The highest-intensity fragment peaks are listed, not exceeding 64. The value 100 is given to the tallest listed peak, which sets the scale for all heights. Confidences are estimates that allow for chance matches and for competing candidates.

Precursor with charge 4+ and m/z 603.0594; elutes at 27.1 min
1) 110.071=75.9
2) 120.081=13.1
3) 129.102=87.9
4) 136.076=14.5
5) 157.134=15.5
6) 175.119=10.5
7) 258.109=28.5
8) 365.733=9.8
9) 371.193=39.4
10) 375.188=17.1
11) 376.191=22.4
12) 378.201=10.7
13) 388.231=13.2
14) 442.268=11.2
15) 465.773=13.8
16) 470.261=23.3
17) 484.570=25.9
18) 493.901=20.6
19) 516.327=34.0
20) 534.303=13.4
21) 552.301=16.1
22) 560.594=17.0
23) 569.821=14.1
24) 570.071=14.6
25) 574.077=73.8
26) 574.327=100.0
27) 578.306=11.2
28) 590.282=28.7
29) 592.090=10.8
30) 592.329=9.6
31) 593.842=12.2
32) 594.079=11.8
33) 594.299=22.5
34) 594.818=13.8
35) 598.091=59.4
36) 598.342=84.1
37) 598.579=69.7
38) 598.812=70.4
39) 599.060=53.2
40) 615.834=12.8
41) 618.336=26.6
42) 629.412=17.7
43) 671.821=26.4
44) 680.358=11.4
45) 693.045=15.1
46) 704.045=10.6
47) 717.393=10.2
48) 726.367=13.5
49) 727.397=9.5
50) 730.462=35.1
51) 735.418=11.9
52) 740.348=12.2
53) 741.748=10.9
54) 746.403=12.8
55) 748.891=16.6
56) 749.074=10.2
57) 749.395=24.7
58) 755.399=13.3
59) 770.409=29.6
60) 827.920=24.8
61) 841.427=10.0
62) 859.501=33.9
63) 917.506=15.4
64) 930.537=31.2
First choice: RLNFSHGTHEYHAETIKNVR (confident, 99%)
Molecular formula: C105H161N35O31
From protein: Pyruvate kinase PKM (PKM, P14618)
Observed mass: 2408.208 Da
Peak annotations: 175.119 y1, 388.231 y3, 516.327 y4, 629.412 y5, 730.462 y6, 365.733 y6²⁺, 859.501 y7, 930.537 y8, 465.773 y8²⁺, 534.303 y9²⁺, 615.834 y10²⁺, 680.358 y11²⁺, 748.891 y12²⁺, 827.920 y14²⁺, 618.336 b5, 755.399 b6, 378.201 b6²⁺, 590.282 b10²⁺, 671.821 b11²⁺, 740.348 b12²⁺, 493.901 b12³⁺, 560.594 b14³⁺, 727.397 a6, 110.071 Imm-H, 120.081 Imm-F, 136.076 Imm-Y, 749.395 y12²⁺ 13C

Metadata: Species listed for the study: Escherichia coli and Homo sapiens. Conditions of this sample: strain: A549; material: cells. These peptides were analyzed without prior protease digestion. The instrument was Orbitrap Exploris 480, and the fragmentation method was HCD.